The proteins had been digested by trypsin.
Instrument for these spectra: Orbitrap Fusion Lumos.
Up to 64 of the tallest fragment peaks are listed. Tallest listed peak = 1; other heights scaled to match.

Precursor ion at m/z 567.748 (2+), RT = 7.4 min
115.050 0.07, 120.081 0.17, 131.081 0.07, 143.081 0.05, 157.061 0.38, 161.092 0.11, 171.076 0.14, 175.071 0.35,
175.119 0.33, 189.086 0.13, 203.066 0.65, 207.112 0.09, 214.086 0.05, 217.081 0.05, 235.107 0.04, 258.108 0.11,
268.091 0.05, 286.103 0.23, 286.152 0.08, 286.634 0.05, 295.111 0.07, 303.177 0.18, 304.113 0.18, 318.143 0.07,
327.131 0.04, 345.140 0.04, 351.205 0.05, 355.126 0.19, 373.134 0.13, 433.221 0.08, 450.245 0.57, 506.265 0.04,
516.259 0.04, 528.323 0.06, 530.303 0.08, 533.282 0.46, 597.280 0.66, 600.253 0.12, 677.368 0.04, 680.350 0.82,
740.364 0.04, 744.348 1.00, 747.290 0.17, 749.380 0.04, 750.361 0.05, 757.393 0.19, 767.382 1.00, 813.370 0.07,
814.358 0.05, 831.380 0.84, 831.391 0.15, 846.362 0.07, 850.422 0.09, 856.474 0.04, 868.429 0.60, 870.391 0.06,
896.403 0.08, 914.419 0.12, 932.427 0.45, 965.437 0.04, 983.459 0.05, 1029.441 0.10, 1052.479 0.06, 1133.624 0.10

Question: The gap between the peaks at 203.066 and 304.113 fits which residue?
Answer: That is a gap of 101.047, so it matches threonine (T) (residue mass 101.048).

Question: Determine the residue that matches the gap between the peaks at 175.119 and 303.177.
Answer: The peaks are 128.058 apart, matching glutamine (Q) with residue mass 128.059.

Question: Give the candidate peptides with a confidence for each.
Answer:
1. SDTSFM[Oxidation]FQR (prob. 99%)

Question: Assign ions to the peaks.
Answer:
m/z 120.081: imm F
m/z 161.092: internal TS-CO
m/z 171.076: internal TS-H2O
m/z 175.071: a(2)
m/z 175.119: y(1)
m/z 189.086: internal TS
m/z 203.066: b(2)
m/z 207.112: internal SF-CO
m/z 217.081: internal DT
m/z 235.107: internal SF
m/z 286.103: b(3)-H2O
m/z 286.152: y(2)-NH3
m/z 295.111: internal FM[Oxidation]
m/z 303.177: y(2)
m/z 304.113: b(3)
m/z 373.134: b(4)-H2O
m/z 433.221: y(3)-NH3
m/z 450.245: y(3)
m/z 533.282: y(4)-CH4SO
m/z 597.280: y(4)
m/z 680.350: y(5)-CH4SO
m/z 744.348: y(5)
m/z 767.382: y(6)-CH4SO
m/z 813.370: y(6)-H2O
m/z 814.358: y(6)-NH3
m/z 831.380: y(6)
m/z 868.429: y(7)-CH4SO
m/z 914.419: y(7)-H2O
m/z 932.427: y(7)
m/z 983.459: y(8)-CH4SO
m/z 1029.441: y(8)-H2O

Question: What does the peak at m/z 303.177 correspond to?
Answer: The ion y(2) gives the peak at m/z 303.177; it corresponds to the last 2 residues (QR), charge 1+.

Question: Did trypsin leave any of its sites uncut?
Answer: None.

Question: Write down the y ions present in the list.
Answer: y1, y2, y3, y4, y5, y6 and y7.